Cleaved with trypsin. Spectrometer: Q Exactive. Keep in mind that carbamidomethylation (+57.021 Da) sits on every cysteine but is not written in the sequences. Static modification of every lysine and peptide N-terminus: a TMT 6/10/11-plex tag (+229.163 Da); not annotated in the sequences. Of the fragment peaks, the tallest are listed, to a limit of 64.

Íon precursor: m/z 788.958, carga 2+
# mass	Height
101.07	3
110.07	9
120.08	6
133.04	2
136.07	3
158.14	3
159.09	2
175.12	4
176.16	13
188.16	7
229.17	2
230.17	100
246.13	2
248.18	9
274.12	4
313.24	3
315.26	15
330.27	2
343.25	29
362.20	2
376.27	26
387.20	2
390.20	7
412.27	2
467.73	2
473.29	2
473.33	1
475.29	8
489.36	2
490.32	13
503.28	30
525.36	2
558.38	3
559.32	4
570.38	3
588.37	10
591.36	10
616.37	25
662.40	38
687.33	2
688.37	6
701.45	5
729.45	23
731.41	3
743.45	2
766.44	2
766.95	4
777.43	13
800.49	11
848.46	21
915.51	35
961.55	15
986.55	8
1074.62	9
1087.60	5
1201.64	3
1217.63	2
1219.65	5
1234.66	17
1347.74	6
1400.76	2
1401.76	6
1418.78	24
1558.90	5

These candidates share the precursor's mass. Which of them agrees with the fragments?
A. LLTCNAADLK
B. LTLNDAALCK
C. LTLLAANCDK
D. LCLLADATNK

D
How many b and y ions does each candidate match? 5 for A, 4 for B, 4 for C and 18 for D.

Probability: 0.99
Assigned peaks:
- imm. C(cam), 133.04
- whole tag, 230.17
- int CL-CO, 246.13
- int CL, 274.12
- a(1), 315.26
- b(1), 343.25
- y(1), 376.27
- int CLL, 387.20
- y(2)-NH3, 473.29
- a(2), 475.29
- y(2), 490.32
- b(2), 503.28
- a(3), 588.37
- y(3), 591.36
- b(3), 616.37
- y(4), 662.40
- a(4), 701.45
- b(4), 729.45
- y(5), 777.43
- b(5), 800.49
- y(6), 848.46
- b(6), 915.51
- y(7), 961.55
- b(7), 986.55
- y(8), 1074.62
- b(8), 1087.60
- b(9), 1201.64
- y(9)-NH3, 1217.63
- y(9), 1234.66